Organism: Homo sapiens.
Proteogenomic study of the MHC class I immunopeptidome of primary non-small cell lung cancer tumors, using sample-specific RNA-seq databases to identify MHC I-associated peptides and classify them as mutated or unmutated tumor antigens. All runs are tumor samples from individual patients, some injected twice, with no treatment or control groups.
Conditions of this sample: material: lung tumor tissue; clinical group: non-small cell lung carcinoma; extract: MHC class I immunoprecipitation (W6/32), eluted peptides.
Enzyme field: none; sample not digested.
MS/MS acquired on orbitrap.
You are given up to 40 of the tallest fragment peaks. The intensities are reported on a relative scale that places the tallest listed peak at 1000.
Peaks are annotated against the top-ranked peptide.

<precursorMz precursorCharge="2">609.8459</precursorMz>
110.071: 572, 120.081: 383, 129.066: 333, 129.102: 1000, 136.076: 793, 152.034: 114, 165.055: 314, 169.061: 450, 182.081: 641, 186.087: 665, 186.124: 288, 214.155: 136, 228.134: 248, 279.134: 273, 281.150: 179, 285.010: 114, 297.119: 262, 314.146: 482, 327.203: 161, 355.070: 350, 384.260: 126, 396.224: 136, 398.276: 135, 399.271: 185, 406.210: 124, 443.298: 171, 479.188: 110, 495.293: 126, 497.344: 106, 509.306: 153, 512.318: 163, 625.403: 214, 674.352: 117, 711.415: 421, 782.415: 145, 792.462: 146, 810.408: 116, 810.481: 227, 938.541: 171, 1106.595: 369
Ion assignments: 136.076 is imm. Y, 169.061 is b2-NH3, 182.081 is y1, 186.087 is b2, 281.150 is y2, 297.119 is b3-NH3, 314.146 is b3, 327.203 is VVQ internal, 384.260 is GKVV internal, 398.276 is IGKV internal, 711.415 is b7, 792.462 is y7, 810.481 is b8, 938.541 is b9
Best candidate: GQQIGKVVQVY (prob. 99%)
Modified residues: none
Formula: C55H91N15O16
Monoisotopic mass: 1217.6768 Da
Mass error: +0.3 ppm
Share of listed intensity explained: 43%
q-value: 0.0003
Order not shown by the fragments: G1-Q2, G5-V7